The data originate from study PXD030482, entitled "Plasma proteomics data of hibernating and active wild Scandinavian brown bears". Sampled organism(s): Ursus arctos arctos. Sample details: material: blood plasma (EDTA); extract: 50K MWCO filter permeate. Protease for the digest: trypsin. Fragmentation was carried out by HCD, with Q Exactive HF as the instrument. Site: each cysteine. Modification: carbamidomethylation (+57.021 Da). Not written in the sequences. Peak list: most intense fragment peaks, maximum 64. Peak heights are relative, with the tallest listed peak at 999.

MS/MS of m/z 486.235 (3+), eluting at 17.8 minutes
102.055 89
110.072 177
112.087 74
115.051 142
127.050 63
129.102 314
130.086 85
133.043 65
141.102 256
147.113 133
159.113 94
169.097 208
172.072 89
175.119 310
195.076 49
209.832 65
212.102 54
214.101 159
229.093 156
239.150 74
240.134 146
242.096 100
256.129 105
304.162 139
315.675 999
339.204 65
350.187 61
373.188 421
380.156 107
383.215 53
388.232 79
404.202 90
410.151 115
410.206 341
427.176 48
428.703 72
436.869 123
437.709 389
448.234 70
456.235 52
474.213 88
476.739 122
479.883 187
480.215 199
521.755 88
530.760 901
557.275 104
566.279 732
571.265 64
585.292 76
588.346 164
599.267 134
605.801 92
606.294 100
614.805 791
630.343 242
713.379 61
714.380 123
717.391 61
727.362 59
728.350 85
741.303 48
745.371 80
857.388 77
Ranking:
  GGNPASVEN(+0.98)GNAGRR (confidence 99%)
Modifications: deamidation on N9; Cleavages seen: 8 of 14; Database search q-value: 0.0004; Neutral mass: 1455.683 Da; Order not shown by the fragments: S6-V7, G10-R14
Assignments: 175.119 is y1 | 630.343 is y6 | 315.675 is y6++ | 745.371 is y7 | 373.188 is y7++ | 437.709 is y8++ | 530.760 is y10++ | 566.279 is y11++ | 614.805 is y12++ | 410.206 is y12+++ | 115.051 is b2 | 229.093 is b3 | 728.350 is y7-NH3 | 857.388 is y8-NH3 | 428.703 is y8-H2O++ | 521.755 is y10-H2O++ | 557.275 is y11-H2O++ | 605.801 is y12-H2O++ | 606.294 is y12-NH3++ | 380.156 is b5-NH3 | 141.102 is int. PA-CO | 169.097 is int. PA | 172.072 is int. GN | 212.102 is int. NP | 256.129 is int. PAS | 599.267 is int. PASVEN(+0.98) | 102.055 is immonium E | 112.087 is immonium R-NH3